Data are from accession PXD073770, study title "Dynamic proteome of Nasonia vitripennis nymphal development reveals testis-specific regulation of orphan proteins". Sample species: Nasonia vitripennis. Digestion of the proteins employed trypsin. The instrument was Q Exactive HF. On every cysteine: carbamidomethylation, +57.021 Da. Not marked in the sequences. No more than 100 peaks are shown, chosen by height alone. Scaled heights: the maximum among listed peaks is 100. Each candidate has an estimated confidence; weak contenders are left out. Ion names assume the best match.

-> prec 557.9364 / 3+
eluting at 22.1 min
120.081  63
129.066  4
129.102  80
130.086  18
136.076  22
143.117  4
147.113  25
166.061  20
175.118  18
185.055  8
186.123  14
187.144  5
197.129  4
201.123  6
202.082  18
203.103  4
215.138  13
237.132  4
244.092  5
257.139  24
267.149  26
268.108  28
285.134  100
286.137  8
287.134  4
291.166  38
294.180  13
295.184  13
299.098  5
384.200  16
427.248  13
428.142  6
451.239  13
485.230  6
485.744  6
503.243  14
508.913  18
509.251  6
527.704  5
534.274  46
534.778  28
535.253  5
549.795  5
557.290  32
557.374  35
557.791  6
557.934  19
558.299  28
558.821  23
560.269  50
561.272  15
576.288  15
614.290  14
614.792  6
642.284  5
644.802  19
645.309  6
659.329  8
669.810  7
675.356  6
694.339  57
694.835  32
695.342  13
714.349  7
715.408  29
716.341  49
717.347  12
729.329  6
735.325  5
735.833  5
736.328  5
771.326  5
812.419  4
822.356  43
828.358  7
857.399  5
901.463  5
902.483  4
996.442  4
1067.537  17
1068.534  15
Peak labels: y1 +K 147.113, y3 +GS 291.166, y5 +PD 503.243, y6 +G 560.269, y7 +V 659.329, y8 +G 716.341, y10 +GK 901.463, y10++ 451.239, y13++ +EEE 644.802, y14++ +V 694.339, y15+++ +H 508.913, b2 +FH 285.134, b3 +V 384.200, b5 +EE 642.284, b6 +E 771.326, b7 +G 828.358, y1-H2O 129.102, y1-NH3 130.086, y5-H2O 485.230, b9-NH3 996.442, b11-H2O++ 576.288, a2 257.139, a5 614.290, parent+++ 557.934, internal-GK 186.123, internal-HV 237.132, imm(F) 120.081, b2 isotope 286.137, y15+++ isotope 509.251, y6 isotope 561.272, y13++ isotope 645.309, y14++ isotope 694.835, y14++ 2nd isotope 695.342, y8 isotope 717.347
Rank 1: FHVEEEGKGVGPDGSK
ID confidence: near certain, 99%
Elemental formula: C72H110N20O26 | Precursor error: -1.6 ppm | Intensity explained: 56% | Backbone bonds with an ion: 12 of 15 | Source protein: Phosphoglycerate kinase (A0A7M7LML8) | Taxon: Nasonia vitripennis | Order taken from the database: P12-D13, G14-S15